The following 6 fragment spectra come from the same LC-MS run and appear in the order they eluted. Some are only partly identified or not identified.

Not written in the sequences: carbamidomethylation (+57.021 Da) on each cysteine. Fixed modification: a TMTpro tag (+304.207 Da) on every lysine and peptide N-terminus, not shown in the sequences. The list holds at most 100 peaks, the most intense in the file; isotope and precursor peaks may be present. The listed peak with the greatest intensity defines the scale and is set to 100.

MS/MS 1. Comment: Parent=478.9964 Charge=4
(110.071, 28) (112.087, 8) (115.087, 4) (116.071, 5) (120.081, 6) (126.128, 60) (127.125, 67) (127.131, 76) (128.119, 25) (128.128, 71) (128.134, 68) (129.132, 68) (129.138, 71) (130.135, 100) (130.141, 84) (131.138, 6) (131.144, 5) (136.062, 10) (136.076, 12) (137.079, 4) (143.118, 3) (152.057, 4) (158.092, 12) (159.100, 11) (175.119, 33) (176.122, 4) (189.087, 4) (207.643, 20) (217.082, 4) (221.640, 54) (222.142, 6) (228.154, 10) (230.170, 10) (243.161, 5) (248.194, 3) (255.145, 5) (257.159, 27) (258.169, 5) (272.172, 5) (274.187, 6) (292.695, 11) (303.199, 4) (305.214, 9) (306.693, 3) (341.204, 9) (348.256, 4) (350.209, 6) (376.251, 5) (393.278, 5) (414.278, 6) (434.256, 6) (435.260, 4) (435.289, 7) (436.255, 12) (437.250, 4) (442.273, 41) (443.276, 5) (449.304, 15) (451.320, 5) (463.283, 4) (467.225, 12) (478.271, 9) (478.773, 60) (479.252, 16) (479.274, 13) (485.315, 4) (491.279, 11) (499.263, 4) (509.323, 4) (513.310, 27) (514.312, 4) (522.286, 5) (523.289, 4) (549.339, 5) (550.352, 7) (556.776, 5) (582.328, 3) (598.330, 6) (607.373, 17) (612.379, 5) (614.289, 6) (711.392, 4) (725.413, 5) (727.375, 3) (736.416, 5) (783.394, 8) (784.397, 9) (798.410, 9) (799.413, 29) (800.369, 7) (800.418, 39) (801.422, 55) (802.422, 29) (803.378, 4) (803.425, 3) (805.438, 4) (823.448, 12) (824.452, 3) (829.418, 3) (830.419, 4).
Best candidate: MLHDN(deam)RNEPTQPR (low, 55%); or MLHDNRN(deam)EPTQPR (low, 45%)
Explained peaks (first sequence): immonium H = 110.07; immonium R-NH3 = 112.09; tag reporter = 126.13; tag reporter = 127.13; tag reporter = 127.13; tag reporter = 128.13; tag reporter = 128.13; tag reporter = 129.13; tag reporter = 129.14; tag reporter = 130.14; tag reporter = 130.14; tag reporter = 131.14; tag reporter = 131.14; y1-NH3 = 158.09; y1 = 175.12; y1 13C = 176.12; y2-NH3 = 255.15; y2 = 272.17; whole tag = 305.21; b1 = 436.26; y8²⁺ = 499.26; b2 = 549.34; y9²⁺ = 556.78; y5 = 598.33; y10²⁺ = 614.29; y6 = 727.38; b4 = 801.42; b4 13C = 802.42; b4 13C2 = 803.43

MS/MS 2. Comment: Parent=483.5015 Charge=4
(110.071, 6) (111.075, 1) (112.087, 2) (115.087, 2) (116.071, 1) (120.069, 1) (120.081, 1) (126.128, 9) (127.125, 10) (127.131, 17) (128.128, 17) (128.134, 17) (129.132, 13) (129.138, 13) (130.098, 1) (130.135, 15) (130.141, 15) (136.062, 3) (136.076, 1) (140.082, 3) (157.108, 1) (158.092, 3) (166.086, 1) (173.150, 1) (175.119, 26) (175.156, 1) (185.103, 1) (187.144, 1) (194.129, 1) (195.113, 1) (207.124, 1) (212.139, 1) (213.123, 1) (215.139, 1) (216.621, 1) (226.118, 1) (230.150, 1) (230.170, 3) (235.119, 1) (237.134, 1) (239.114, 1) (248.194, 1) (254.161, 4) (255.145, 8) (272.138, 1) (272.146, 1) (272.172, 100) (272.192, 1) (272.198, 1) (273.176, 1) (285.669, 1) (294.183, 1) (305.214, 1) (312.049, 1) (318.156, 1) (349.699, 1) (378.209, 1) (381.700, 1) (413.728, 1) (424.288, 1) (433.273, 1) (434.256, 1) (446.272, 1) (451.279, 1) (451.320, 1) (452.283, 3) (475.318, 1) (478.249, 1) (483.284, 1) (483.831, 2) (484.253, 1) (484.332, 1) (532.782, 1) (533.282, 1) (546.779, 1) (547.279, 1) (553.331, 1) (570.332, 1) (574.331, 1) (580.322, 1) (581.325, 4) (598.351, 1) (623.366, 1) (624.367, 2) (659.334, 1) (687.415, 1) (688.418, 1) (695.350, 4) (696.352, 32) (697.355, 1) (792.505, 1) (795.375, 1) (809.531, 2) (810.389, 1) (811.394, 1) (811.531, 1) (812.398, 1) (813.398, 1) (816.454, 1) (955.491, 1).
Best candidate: QHQGAEHPQPHTLF (low, 45%)
Explained peaks: immonium H = 110.07; immonium H 13C = 111.08; immonium F = 120.08; tag reporter = 126.13; tag reporter = 127.13; tag reporter = 127.13; tag reporter = 128.13; tag reporter = 128.13; tag reporter = 129.13; tag reporter = 129.14; tag reporter = 130.14; tag reporter = 130.14; y1 = 166.09; b2²⁺ = 285.67; whole tag = 305.21; b3²⁺ = 349.70; b4²⁺ = 378.21; b5²⁺ = 413.73; b1 = 433.27; b6²⁺ = 478.25; b7²⁺ = 546.78; b7²⁺ 13C = 547.28; b2 = 570.33; b9²⁺ = 659.33; b6 = 955.49

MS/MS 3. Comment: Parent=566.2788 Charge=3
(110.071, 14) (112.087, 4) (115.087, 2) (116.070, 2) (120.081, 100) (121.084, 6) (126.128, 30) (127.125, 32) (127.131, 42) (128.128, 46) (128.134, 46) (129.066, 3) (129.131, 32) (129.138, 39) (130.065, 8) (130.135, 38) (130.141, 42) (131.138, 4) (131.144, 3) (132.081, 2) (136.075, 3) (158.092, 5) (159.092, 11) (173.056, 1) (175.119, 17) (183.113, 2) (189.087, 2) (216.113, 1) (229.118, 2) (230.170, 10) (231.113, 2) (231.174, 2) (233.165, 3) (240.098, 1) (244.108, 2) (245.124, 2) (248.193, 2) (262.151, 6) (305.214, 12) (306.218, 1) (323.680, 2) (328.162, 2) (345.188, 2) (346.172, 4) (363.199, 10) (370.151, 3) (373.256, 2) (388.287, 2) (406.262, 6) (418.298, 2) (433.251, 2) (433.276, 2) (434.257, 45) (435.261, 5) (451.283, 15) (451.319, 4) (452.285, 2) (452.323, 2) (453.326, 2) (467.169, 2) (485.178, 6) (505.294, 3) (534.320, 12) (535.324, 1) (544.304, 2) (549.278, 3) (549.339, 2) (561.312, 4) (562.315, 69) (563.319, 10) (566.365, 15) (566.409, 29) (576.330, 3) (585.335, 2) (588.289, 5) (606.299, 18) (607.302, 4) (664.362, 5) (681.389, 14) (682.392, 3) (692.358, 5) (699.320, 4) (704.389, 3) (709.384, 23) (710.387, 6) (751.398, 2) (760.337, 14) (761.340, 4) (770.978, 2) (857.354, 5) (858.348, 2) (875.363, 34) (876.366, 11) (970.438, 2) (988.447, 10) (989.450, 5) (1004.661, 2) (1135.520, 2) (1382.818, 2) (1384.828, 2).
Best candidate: none found

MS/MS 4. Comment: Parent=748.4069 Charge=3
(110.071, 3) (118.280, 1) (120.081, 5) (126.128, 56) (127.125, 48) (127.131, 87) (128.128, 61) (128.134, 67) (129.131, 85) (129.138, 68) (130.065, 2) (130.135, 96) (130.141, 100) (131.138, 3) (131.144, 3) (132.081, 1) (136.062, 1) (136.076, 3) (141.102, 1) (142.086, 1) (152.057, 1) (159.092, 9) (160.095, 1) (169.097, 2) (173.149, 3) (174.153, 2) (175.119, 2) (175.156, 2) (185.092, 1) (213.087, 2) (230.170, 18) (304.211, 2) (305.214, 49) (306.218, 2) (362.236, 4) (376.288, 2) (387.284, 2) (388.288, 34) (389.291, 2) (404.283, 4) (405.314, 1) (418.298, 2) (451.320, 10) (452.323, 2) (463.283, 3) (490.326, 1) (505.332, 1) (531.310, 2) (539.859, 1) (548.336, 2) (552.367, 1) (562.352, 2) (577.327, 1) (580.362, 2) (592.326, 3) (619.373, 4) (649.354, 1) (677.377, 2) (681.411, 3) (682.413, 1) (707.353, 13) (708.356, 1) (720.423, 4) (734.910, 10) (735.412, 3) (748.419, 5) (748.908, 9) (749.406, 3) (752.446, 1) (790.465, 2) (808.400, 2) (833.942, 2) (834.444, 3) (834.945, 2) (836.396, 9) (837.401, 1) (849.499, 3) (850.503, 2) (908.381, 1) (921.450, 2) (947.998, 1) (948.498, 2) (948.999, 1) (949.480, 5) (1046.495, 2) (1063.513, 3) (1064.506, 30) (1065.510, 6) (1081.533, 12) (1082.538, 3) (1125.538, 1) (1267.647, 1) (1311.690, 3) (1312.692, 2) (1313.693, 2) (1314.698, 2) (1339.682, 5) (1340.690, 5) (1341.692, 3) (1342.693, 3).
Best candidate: VSGEN(deam)EFGVGIPAETK (fairly high, 90%)
Explained peaks: immonium F = 120.08; tag reporter = 126.13; tag reporter = 127.13; tag reporter = 127.13; tag reporter = 128.13; tag reporter = 128.13; tag reporter = 129.13; tag reporter = 129.14; tag reporter = 130.14; tag reporter = 130.14; tag reporter = 131.14; tag reporter = 131.14; whole tag = 305.21; whole tag 13C = 306.22; a1 = 376.29; b1 = 404.28; y1 = 451.32; y1 13C = 452.32; b3 = 548.34; y2 = 552.37; b4 = 677.38; y3 = 681.41; y3 13C = 682.41; y4 = 752.45; y5 = 849.50; y5 13C = 850.50; b6 = 921.45; b8 = 1125.54

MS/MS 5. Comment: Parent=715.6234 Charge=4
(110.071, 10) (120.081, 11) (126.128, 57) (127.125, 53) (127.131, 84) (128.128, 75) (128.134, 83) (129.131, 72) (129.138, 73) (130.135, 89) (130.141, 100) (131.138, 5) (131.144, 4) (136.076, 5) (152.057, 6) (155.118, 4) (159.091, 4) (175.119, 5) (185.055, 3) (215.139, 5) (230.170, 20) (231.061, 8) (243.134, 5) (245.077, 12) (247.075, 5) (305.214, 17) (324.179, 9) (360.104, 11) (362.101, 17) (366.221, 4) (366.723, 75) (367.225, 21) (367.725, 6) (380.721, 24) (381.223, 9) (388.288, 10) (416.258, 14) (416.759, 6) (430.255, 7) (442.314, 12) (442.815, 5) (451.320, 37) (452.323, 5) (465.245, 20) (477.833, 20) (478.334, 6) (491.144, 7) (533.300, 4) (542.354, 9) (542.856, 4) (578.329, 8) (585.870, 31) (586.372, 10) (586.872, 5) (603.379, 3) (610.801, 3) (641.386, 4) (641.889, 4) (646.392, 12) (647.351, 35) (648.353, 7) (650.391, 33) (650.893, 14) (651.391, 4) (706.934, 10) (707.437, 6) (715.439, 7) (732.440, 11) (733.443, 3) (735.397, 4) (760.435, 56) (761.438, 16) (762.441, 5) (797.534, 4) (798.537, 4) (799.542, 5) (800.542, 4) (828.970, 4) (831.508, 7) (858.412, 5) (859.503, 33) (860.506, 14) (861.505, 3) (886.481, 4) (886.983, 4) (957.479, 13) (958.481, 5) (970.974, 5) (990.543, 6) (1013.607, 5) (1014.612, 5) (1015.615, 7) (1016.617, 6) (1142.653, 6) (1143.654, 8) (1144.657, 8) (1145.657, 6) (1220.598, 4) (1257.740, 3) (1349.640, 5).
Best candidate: CLS(ph)LVMDDEIESEAKK (high, 99%)
Explained peaks: tag reporter = 126.13; tag reporter = 127.13; tag reporter = 127.13; tag reporter = 128.13; tag reporter = 128.13; tag reporter = 129.13; tag reporter = 129.14; tag reporter = 130.14; tag reporter = 130.14; tag reporter = 131.14; tag reporter = 131.14; int(EI-CO) = 215.14; int(DD) = 231.06; int(EI) = 243.13; int(DE) = 245.08; int(MD) = 247.08; whole tag = 305.21; int(DDE) = 360.10; int(MDD) = 362.10; y2²⁺ = 442.31; y2²⁺ 13C = 442.82; y1 = 451.32; y1 13C = 452.32; b1 = 465.25; y3²⁺ = 477.83; y3²⁺ 13C = 478.33; int(MDDE) = 491.14; y4²⁺ = 542.35; y4²⁺ 13C = 542.86; b2 = 578.33; y5²⁺ = 585.87; y5²⁺ 13C = 586.37; y5²⁺ 13C2 = 586.87; y6-H2O²⁺ = 641.39; y6-H2O²⁺ 13C = 641.89; b3-H3PO4 = 647.35; b3-H3PO4 13C = 648.35; y6²⁺ = 650.39; y6²⁺ 13C = 650.89; y6²⁺ 13C2 = 651.39; y7²⁺ = 706.93; y7²⁺ 13C = 707.44; b4-H3PO4 = 760.44; b4-H3PO4 13C = 761.44; b4-H3PO4 13C2 = 762.44; y9²⁺ = 828.97; b4 = 858.41; b5-H3PO4 = 859.50; b5-H3PO4 13C = 860.51; b5-H3PO4 13C2 = 861.51; y10²⁺ = 886.48; y10²⁺ 13C = 886.98; b5 = 957.48; b5 13C = 958.48; b6-H3PO4 = 990.54; b8-H3PO4 = 1220.60; b9-H3PO4 = 1349.64

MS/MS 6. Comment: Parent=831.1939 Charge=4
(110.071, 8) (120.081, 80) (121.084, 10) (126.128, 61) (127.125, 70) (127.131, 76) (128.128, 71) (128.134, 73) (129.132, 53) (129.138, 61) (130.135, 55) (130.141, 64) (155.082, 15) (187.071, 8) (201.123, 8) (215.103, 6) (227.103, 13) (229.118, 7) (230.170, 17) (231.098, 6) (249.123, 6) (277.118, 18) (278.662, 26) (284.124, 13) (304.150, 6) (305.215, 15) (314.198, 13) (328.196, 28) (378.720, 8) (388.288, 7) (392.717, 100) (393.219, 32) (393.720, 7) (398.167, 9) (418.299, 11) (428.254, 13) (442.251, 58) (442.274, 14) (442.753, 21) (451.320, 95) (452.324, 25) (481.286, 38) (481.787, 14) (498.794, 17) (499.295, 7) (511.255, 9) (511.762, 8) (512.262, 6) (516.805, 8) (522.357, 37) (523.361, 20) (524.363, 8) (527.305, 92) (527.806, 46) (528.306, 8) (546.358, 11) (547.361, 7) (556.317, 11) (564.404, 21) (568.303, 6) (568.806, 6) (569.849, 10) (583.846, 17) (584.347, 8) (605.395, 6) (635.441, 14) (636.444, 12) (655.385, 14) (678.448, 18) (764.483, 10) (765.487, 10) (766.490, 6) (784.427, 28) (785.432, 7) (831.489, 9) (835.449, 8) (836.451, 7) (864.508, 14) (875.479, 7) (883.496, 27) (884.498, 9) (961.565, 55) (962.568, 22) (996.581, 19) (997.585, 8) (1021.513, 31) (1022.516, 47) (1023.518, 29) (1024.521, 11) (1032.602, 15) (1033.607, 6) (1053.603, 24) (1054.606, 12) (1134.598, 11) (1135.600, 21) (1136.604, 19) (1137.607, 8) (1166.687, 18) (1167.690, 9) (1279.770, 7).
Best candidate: HNVEVLGILSDDTETDFVAPGENLK via the M+1 peak (high, 99%)
Explained peaks: immonium H = 110.07; immonium F = 120.08; immonium F 13C = 121.08; tag reporter = 126.13; tag reporter = 127.13; tag reporter = 127.13; tag reporter = 128.13; tag reporter = 128.13; tag reporter = 129.13; tag reporter = 129.14; tag reporter = 130.14; tag reporter = 130.14; int(PG) = 155.08; int(GE) = 187.07; int(LS) = 201.12; int(VE) = 229.12; int(TE) = 231.10; b2²⁺ = 278.66; int(PGE) = 284.12; whole tag = 305.22; b3²⁺ = 328.20; b4²⁺ = 392.72; b4²⁺ 13C = 393.22; b4²⁺ 13C2 = 393.72; int(PGEN) = 398.17; b5²⁺ = 442.25; b1 = 442.27; b5²⁺ 13C = 442.75; y1 = 451.32; y1 13C = 452.32; y6²⁺ = 481.29; y6²⁺ 13C = 481.79; b6²⁺ = 498.79; b6²⁺ 13C = 499.30; int(PGENL) = 511.26; int(PGENL) 13C = 512.26; y7²⁺ = 516.81; b7²⁺ = 527.31; b7²⁺ 13C = 527.81; b7²⁺ 13C2 = 528.31; b2 = 556.32; y2 = 564.40; b8²⁺ = 583.85; b8²⁺ 13C = 584.35; b3 = 655.39; y3 = 678.45; b4 = 784.43; b4 13C = 785.43; y5 = 864.51; b5 = 883.50; b5 13C = 884.50; y6 = 961.57; y6 13C = 962.57; b6 = 996.58; b6 13C = 997.59; y7 = 1032.60; y7 13C = 1033.61; b7 = 1053.60; b7 13C = 1054.61; b8 = 1166.69; b8 13C = 1167.69; b9 = 1279.77

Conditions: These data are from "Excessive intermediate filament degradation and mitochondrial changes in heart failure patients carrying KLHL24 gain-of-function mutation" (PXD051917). Origin (species): Homo sapiens. Proteins were subjected to digestion with trypsin. These are HCD spectra acquired on Orbitrap Exploris 480.